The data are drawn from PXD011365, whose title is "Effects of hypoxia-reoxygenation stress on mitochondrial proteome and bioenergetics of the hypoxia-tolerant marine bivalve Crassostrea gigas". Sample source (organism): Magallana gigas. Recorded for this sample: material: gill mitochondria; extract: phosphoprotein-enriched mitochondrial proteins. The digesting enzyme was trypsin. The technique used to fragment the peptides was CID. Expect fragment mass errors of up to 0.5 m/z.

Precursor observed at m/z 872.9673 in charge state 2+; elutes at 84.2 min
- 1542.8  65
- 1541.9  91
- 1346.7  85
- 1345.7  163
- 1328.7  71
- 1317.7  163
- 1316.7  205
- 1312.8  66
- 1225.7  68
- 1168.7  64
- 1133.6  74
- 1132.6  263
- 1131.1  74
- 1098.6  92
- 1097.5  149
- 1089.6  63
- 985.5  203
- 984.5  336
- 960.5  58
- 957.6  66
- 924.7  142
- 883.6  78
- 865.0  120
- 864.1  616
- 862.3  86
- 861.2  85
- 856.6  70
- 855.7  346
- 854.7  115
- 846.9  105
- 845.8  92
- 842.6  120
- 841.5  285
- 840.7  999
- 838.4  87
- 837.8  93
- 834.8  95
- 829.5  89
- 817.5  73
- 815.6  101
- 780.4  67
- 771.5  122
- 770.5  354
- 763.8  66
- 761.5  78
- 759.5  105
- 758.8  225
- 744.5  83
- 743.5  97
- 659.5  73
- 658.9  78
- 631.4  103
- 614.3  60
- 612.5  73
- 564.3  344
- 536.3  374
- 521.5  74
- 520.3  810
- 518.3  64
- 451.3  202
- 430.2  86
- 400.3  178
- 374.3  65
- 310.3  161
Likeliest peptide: MSLTSGAITLNQQPVGK
Probability correct: 99%
Alternatives: none in contention
Formula: C74H129N21O25S | Calculated monoisotopic mass: 1743.9189 Da | Explained intensity: 40% | Bonds covered: 10 of 16 | Organism: Magallana gigas | Precursor neutral mass: 1743.920 Da | Residues whose order the peaks leave open: M1-T4, P14-V15, G16-K17
Assigned peaks:
- 1542.8  65 = b15+i
- 1541.9  91 = b15
- 1346.7  85 = b13+i
- 1345.7  163 = b13
- 1328.7  71 = b13-NH3
- 1317.7  163 = none
- 1316.7  205 = none
- 1312.8  66 = y13
- 1225.7  68 = y12
- 1168.7  64 = y11
- 1133.6  74 = none
- 1132.6  263 = none
- 1131.1  74 = none
- 1098.6  92 = y10+i
- 1097.5  149 = y10
- 1089.6  63 = b11
- 985.5  203 = y9+i
- 984.5  336 = y9
- 960.5  58 = none
- 957.6  66 = b10-H2O
- 924.7  142 = none
- 883.6  78 = y8
- 865.0  120 = none
- 864.1  616 = parent-H2O²⁺
- 862.3  86 = b9
- 861.2  85 = none
- 856.6  70 = none
- 855.7  346 = none
- 854.7  115 = none
- 846.9  105 = none
- 845.8  92 = none
- 842.6  120 = none
- 841.5  285 = none
- 840.7  999 = none
- 838.4  87 = none
- 837.8  93 = none
- 834.8  95 = none
- 829.5  89 = none
- 817.5  73 = none
- 815.6  101 = none
- 780.4  67 = none
- 771.5  122 = y7+i
- 770.5  354 = y7
- 763.8  66 = none
- 761.5  78 = b8
- 759.5  105 = none
- 758.8  225 = none
- 744.5  83 = none
- 743.5  97 = b8-H2O
- 659.5  73 = none
- 658.9  78 = none
- 631.4  103 = none
- 614.3  60 = none
- 612.5  73 = none
- 564.3  344 = none
- 536.3  374 = none
- 521.5  74 = b5+i
- 520.3  810 = b5
- 518.3  64 = none
- 451.3  202 = none
- 430.2  86 = none
- 400.3  178 = y4
- 374.3  65 = none
- 310.3  161 = none